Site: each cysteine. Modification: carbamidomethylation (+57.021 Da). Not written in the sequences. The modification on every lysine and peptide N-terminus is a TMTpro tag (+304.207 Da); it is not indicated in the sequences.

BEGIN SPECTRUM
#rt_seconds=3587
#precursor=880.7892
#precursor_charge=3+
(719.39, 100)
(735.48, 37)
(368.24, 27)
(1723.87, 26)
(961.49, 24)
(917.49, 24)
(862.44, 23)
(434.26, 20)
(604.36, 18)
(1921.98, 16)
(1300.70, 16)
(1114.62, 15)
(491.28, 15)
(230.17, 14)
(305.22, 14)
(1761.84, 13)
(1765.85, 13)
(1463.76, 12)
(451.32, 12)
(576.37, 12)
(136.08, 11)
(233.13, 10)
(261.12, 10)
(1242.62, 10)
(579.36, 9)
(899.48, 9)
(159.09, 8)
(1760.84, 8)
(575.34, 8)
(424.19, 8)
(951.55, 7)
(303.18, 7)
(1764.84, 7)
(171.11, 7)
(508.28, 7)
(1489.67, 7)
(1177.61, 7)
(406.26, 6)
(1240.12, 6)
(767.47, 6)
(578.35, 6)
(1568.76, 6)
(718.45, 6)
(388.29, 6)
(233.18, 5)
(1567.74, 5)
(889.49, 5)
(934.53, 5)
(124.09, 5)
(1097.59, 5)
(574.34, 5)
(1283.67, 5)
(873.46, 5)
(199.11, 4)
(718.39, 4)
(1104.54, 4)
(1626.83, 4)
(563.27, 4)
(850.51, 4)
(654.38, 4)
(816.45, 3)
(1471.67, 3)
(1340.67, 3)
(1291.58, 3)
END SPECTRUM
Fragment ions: 136.08 imm. Y, 159.09 imm. W, 171.11 GI internal, 199.11 PT internal, 233.13 PY-CO internal, 261.12 PY internal, 305.22 whole tag, 368.24 y3++, 406.26 a1+, 424.19 PYY internal, 434.26 b1+, 451.32 y1+, 491.28 b2+, 576.37 a3+, 604.36 b3+, 718.45 y3-NH3+, 719.39 b4+, 735.48 y3+, 816.45 b5+, 850.51 y4+, 862.44 y10++, 889.49 a6+, 899.48 b6-H2O+, 917.49 b6+, 934.53 y5-NH3+, 951.55 y5+, 961.49 y12++, 1097.59 y6-NH3+, 1114.62 y6+, 1177.61 b8+, 1283.67 y7-NH3+, 1300.70 y7+, 1340.67 b9+, 1463.76 y8+, 1626.83 y9+, 1723.87 y10+, 1921.98 y12+
Call: EGIDPTPYYWYTDQRK
Match probability: 99%
Calculated monoisotopic mass: 2639.3517 Da | Error: -2.2 ppm | Explained intensity: 75% | Bonds covered: 14 of 15 | Organism: Homo sapiens | Precursor neutral mass: 2639.346 Da | Order not fixed by the main ion series: Q14-R15

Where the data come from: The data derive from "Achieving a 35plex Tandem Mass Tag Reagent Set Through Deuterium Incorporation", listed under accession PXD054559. Species of origin: Homo sapiens. Experimental condition: material: cells. Peptides were generated by digestion with trypsin. Fragmentation method: HCD.